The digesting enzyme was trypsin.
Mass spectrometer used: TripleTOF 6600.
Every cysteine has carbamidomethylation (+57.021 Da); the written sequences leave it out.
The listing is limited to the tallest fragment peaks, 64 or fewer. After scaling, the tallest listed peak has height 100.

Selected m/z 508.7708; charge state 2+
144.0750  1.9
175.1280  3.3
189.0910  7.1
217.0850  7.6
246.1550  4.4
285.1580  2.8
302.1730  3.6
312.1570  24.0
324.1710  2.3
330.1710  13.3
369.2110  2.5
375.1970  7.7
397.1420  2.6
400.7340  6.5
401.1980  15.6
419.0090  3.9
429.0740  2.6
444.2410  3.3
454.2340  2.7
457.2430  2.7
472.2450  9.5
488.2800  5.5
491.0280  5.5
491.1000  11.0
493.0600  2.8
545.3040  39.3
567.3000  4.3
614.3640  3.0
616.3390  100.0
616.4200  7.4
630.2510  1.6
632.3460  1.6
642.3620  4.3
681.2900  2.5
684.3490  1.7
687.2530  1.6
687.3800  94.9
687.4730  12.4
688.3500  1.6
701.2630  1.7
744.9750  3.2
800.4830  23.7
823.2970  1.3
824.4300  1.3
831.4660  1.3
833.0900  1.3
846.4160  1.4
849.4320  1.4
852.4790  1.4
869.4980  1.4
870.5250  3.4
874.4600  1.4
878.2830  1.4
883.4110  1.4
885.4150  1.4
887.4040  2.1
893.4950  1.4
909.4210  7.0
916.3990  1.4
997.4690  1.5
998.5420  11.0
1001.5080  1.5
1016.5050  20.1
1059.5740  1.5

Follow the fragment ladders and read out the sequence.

A precursor at m/z 508.7708 with charge 2+ means a neutral mass of 1015.527 Da.

With water plus a proton (19.018) as the starting point, the y ladder from the C-terminus reads:
y2 246.1550: +227.1372 = tentatively A + R, or L/I + N, or Q + V, order unknown
y3 375.1970: +129.0420 = E
y4 488.2800: +113.0830 = L/I
y5 545.3040: +57.0240 = G
y6 616.3390: +71.0350 = A
y7 687.3800: +71.0410 = A
Delta mass, final y ion to intact peptide (MH+): 329.15 = residues not identified by this step

The b-ion series, read from the N-terminus, with a start of 1.007 (one proton):
b2 217.0850: +216.0777 = tentatively D + T, or E + S, order unknown
b3 330.1710: +113.0860 = L/I
b4 401.1980: +71.0270 = A
b5 472.2450: +71.0470 = A

Together the steps give {216.0777}LAAGLE{227.1372}, with each open stretch written as its mass. I and L are not distinguished.

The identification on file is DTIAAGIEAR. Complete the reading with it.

The gap of 216.0777 is DT, calculated 216.075.
The gap of 227.1372 is AR, calculated 227.138.
Calculated mass 1015.530 Da; observed 1015.527 Da.

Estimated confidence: 99%
Assignments: b2 = 217.0850, y2 = 246.1550, a3 = 302.1730, b3-H2O = 312.1570, b3 = 330.1710, y3 = 375.1970, y8++ = 400.7340, b4 = 401.1980, a5 = 444.2410, b5-H2O = 454.2340, b5 = 472.2450, y4 = 488.2800, y5 = 545.3040, y6 = 616.3390, y7 = 687.3800, b9-H2O = 824.4300